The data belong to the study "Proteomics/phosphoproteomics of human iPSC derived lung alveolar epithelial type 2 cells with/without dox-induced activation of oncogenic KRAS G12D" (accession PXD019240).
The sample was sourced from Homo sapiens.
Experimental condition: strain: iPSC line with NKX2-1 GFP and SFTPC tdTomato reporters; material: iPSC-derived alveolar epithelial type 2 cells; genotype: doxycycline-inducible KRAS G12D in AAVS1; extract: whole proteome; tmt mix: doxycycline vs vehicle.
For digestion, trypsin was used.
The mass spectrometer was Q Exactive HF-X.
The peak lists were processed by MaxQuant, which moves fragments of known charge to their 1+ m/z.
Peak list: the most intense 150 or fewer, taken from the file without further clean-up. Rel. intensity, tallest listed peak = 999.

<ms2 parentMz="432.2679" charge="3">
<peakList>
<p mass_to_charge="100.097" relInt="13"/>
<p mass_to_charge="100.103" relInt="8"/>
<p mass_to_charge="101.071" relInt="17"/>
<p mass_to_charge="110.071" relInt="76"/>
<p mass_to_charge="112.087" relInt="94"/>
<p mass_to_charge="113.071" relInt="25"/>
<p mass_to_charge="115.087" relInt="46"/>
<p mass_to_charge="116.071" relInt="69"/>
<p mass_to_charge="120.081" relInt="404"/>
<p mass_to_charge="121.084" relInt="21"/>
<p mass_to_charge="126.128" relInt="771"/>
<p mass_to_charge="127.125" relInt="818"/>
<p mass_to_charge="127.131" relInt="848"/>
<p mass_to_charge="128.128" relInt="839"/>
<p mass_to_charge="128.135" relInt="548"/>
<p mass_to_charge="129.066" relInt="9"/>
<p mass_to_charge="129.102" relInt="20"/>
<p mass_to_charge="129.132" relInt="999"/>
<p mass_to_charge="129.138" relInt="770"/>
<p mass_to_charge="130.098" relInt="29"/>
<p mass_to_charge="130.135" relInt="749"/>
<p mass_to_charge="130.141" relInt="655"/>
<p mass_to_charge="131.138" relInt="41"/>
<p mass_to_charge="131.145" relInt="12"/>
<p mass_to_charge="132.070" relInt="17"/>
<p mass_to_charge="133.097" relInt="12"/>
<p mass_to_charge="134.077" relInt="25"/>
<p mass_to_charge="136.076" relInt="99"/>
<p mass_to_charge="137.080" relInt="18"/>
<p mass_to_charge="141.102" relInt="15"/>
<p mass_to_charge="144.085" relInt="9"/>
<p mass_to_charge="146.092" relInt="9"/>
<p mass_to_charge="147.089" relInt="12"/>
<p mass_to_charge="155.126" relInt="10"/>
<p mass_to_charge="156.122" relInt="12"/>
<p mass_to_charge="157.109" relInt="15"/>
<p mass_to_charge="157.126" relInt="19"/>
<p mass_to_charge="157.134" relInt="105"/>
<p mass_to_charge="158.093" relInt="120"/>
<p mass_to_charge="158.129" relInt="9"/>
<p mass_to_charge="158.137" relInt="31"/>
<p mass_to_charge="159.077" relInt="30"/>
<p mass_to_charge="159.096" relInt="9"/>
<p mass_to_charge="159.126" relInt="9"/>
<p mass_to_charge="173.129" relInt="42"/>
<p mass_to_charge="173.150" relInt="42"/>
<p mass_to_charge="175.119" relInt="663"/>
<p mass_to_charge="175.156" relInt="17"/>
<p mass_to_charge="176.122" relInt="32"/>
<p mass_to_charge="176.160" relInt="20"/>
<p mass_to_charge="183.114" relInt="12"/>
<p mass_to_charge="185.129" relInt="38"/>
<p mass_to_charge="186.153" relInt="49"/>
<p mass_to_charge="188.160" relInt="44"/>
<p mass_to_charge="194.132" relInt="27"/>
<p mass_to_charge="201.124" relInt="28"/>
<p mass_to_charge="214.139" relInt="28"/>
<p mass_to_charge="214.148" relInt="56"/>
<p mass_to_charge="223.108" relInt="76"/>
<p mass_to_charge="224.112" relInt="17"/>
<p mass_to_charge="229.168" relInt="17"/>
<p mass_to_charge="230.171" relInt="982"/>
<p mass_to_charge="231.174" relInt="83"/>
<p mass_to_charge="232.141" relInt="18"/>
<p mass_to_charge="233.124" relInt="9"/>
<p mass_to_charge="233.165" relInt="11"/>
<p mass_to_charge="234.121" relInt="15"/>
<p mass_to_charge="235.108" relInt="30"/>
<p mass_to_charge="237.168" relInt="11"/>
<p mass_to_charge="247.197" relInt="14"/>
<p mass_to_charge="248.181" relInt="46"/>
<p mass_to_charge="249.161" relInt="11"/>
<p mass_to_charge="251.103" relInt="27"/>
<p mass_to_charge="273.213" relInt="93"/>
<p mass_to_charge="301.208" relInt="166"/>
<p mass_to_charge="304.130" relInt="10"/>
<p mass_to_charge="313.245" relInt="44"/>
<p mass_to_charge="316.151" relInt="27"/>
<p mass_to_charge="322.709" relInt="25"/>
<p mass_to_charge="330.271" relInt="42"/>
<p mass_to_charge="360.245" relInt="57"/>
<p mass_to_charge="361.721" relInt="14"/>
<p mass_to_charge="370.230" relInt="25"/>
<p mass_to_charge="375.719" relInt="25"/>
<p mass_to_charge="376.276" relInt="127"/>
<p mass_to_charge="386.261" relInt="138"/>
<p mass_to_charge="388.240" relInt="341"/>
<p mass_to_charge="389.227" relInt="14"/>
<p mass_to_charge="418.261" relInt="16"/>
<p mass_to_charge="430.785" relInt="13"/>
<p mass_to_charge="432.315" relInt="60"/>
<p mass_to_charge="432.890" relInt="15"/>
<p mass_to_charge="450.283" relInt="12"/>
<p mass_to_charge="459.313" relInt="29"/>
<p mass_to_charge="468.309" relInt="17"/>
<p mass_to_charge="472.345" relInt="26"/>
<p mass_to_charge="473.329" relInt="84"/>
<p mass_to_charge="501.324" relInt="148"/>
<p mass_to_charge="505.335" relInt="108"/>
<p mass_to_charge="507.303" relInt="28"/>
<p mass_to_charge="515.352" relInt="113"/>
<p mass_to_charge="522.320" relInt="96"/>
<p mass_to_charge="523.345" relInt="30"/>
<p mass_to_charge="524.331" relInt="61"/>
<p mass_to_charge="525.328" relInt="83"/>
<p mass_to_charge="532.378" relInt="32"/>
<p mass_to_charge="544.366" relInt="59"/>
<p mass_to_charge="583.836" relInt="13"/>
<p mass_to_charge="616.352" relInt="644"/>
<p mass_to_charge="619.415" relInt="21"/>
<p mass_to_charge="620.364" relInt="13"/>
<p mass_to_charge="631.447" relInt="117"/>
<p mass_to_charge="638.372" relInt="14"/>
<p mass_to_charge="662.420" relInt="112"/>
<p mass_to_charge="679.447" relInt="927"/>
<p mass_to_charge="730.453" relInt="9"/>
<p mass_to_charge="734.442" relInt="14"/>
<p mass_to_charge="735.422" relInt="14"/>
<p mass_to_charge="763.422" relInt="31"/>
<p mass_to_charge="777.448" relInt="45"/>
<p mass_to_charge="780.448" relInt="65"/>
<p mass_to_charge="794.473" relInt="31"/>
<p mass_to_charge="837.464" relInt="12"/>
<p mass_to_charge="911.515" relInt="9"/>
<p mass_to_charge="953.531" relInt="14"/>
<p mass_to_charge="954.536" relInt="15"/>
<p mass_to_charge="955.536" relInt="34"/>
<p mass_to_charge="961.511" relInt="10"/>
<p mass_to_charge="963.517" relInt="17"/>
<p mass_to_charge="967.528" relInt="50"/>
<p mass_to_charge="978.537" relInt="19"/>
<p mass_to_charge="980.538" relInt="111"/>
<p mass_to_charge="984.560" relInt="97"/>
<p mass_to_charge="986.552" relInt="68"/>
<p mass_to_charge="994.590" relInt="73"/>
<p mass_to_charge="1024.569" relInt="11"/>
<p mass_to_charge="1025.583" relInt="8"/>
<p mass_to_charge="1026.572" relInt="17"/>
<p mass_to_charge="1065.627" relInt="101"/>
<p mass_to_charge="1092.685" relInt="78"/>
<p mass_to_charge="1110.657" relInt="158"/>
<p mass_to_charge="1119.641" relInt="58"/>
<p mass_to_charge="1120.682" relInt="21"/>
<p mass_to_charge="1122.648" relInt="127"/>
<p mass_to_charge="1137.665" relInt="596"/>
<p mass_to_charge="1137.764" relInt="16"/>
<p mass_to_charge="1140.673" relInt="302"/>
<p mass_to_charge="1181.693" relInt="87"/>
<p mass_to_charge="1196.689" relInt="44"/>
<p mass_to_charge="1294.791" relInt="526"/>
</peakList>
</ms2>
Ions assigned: 129.132 (tag reporter), 230.171 (cleaved tag), 679.447 (y3), 127.131 (tag reporter), 128.128 (tag reporter), 127.125 (tag reporter), 126.128 (tag reporter), 129.138 (tag reporter), 130.135 (tag reporter), 175.119 (y1), 130.141 (tag reporter), 616.352 (b4), 128.135 (tag reporter), 1294.791 (prec), 120.081 (imm(F)), 388.240 (b2), 301.208 (b1), 501.324 (b3), 158.093 (y1-17), 515.352 (y2-17), 662.420 (y3-17), 505.335 (FK[+229.1629] internal), 112.087 (imm(R-17)), 273.213 (a1), 473.329 (a3), 231.174 (cleaved tag isotope), 1092.685 (a6), 994.590 (y6), 360.245 (a2), 777.448 (y4-17), 173.129 (SL-28 internal), 131.138 (tag reporter), 176.122 (y1 isotope), 532.378 (y2), 763.422 (b5), 794.473 (y4), 201.124 (SL internal), 316.151 (SLD internal), 370.230 (b2-18), 121.084 (imm(F) isotope), 1120.682 (b6), 157.109 (y1-18), 389.227 (y4-17^2), 735.422 (a5), 620.364 (DFK[+229.1629] internal), 131.145 (tag reporter), 183.114 (SL-18 internal)
Top hit: [+229.1629]-ASLDFK[+229.1629]R, probability 0.50; alternatively [+229.1629]-ASIDFK[+229.1629]R, probability 0.50
The I/L forms fit the peaks equally well.